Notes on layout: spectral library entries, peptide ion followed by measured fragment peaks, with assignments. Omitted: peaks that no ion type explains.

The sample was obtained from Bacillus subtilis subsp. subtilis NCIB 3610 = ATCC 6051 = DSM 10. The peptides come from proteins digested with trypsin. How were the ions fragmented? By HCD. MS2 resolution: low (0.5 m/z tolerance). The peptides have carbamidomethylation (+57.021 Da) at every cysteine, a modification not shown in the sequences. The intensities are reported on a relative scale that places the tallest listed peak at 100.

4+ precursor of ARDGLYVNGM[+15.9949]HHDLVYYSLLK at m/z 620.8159
260.1(39) <y2>
400.1(17) <b4>
460.3(21) <y4>
495.1(29) <b13(3+) or b5-H2O>
513.3(85) <b5>
514.3(18) <b5 M+1>
623.3(24) <y5>
676.2(100) <b6>
677.2(42) <b6 M+1>
742.0(29) <b13(2+)>
786.3(37) <y6>
798.8(17) <b14(2+)>
853.8(46) <y14(2+)>
Reliability: near certain

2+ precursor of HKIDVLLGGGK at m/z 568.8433
204.1(30) <y2>
248.2(41) <b2-H2O>
261.2(41) <y3>
266.2(73) <b2>
318.2(100) <y4>
361.2(27) <b3-H2O>
379.3(21) <b3>
431.2(50) <y5>
544.2(18) <y6>
643.2(21) <y7>
706.2(16) <b6>
758.3(31) <y8>
871.4(49) <y9>
Reliability: near certain

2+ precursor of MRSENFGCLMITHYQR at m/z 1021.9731
288.2(56) <b2>
303.1(45) <y2>
466.1(81) <y3>
487.1(23) <b4-NH3>
504.2(62) <b4>
603.1(36) <y4>
704.2(100) <y5>
789.5(55) <b13(2+)>
817.5(36) <y6>
934.8(33) <b15(2+)>
947.5(29) <y15-H2O(2+)>
948.4(31) <y7>
1095.4(29) <b9>
Reliability: near certain

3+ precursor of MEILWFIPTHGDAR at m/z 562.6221
233.2(42) <a2>
246.3(40) <y2>
261.2(71) <b2>
278.4(11) <y5(2+)>
328.9(6) <y6(2+)>
356.2(5) <b3-H2O>
374.2(29) <b3>
375.2(7) <b3 M+1>
377.4(51) <y7(2+)>
418.2(6) <y4>
434.0(18) <y8(2+)>
555.2(7) <y5>
600.6(24) <y10(2+)>
656.3(7) <y6>
713.8(6) <y12(2+)>
753.3(100) <y7>
754.5(52) <y7 M+1>
866.4(13) <y8>
867.4(9) <y8 M+1>
1013.5(12) <y9>
Reliability: near certain